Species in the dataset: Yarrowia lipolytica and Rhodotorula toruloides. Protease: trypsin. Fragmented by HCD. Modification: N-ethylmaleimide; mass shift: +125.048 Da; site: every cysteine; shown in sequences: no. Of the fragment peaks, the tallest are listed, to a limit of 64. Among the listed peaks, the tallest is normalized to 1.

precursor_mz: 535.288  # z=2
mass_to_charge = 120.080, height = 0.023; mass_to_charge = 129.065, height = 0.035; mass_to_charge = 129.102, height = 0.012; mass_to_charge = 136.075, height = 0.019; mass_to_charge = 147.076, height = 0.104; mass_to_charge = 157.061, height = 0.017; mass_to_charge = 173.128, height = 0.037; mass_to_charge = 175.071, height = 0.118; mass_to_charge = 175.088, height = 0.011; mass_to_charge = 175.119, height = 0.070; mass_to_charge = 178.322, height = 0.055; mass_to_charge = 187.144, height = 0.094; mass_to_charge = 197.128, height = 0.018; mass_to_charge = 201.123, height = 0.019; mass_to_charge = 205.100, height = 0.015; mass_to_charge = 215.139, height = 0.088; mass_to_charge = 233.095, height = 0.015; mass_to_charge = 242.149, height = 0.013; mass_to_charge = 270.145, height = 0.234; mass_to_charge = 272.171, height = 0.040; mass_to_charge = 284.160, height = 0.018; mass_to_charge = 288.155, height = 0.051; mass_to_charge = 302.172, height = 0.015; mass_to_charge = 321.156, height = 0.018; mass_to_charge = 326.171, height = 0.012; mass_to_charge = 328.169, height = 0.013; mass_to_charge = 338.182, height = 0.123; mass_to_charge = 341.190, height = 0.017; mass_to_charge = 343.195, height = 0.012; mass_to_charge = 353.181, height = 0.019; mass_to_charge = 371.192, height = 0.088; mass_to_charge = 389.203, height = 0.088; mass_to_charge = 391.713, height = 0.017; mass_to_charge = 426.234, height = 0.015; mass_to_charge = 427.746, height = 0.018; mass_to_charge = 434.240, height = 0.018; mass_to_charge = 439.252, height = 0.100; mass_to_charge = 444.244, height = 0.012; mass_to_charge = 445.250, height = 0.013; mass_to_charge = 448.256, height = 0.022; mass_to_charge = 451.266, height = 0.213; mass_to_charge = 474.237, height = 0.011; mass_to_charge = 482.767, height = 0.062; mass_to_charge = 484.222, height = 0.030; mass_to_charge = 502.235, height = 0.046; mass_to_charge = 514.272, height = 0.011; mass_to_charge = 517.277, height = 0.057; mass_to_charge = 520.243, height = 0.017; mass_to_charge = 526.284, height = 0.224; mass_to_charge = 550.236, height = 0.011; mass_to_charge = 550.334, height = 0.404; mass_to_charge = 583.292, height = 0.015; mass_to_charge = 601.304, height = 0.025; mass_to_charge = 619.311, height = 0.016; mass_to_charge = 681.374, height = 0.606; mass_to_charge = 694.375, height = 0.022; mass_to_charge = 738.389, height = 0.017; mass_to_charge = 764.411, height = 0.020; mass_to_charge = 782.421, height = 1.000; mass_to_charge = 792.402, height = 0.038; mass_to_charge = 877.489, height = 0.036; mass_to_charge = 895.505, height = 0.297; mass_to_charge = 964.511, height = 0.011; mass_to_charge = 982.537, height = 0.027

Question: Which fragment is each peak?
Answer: imm Y at 136.075, a2 at 147.076, b2-H2O at 157.061, internal-SL-CO at 173.128, b2 at 175.071, y1 at 175.119, internal-LT-CO at 187.144, internal-LT-H2O at 197.128, internal-SL at 201.123, internal-TM-CO at 205.100, internal-LT at 215.139, internal-TM at 233.095, b3-H2O at 270.145, internal-SLT-H2O at 284.160, b3 at 288.155, internal-SLT at 302.172, y2-NH3 at 321.156, y2 at 338.182, y5++ at 341.190, b4-H2O at 371.192, b4 at 389.203, y6++ at 391.713, y3-NH3 at 434.240, y7-H2O++ at 439.252, internal-LTMV at 445.250, y7++ at 448.256, y3 at 451.266, y8-H2O++ at 482.767, b5-H2O at 502.235, b5 at 520.243, p-H2O++ at 526.284, y4 at 550.334, b6-H2O at 601.304, b6 at 619.311, y5 at 681.374, y6-H2O at 764.411, y6 at 782.421, y7-H2O at 877.489, y7 at 895.505, y8 at 982.537

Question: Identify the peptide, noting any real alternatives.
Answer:
#1 SSLTMVLYR	99%

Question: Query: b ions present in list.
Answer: b2, b3, b4, b5 and b6.